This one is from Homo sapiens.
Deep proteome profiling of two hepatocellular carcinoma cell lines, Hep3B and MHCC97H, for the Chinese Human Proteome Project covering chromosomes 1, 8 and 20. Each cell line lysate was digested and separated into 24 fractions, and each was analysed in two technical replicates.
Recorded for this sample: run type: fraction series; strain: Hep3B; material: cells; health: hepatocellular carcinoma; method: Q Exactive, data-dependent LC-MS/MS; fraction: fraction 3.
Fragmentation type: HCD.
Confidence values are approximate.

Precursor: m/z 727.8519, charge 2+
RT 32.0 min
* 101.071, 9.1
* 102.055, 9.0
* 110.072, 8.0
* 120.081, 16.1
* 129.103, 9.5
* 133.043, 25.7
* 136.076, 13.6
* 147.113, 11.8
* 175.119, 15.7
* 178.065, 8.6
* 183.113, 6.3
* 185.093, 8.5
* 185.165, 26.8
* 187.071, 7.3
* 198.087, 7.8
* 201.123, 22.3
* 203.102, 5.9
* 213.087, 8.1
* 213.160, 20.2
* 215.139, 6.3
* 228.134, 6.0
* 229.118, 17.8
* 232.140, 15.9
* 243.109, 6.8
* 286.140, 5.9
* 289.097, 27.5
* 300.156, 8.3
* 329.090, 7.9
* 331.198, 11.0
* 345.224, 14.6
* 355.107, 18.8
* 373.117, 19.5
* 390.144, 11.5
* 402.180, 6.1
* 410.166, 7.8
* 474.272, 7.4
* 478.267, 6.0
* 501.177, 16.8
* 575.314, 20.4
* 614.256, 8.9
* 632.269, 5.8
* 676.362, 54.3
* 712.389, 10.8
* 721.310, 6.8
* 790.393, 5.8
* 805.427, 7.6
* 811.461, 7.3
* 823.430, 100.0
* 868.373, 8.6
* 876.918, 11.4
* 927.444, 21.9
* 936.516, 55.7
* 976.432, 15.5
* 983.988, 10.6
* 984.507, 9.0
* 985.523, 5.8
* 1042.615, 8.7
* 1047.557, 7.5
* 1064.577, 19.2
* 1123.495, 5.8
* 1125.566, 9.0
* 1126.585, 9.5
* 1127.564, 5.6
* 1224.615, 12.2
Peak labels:
* 101.071 = imm. Q
* 102.055 = a1
* 120.081 = imm. F
* 133.043 = imm. C(cam)
* 175.119 = y1
* 203.102 = a2
* 213.087 = b2-H2O
* 232.140 = y2
* 289.097 = int(C(cam)Q)
* 300.156 = int(ELG)
* 345.224 = y3
* 373.117 = b3-H2O
* 390.144 = int(TC(cam)Q)
* 402.180 = int(C(cam)QL)
* 474.272 = y4
* 501.177 = b4-H2O
* 575.314 = y5
* 614.256 = b5-H2O
* 632.269 = b5
* 676.362 = y6
* 805.427 = y7-H2O
* 823.430 = y7
* 936.516 = y8
* 1064.577 = y9
Best hit: ETC(cam)QLFTTELGR [high]
Modified residues: carbamidomethylation on C3; Formula: C61H99N17O22S; Mass error: +1.5 ppm; Matched intensity: 54%; Bond coverage: 9 of 11; Precursor neutral mass: 1453.689 Da; Residues the ladder does not order: E1-C3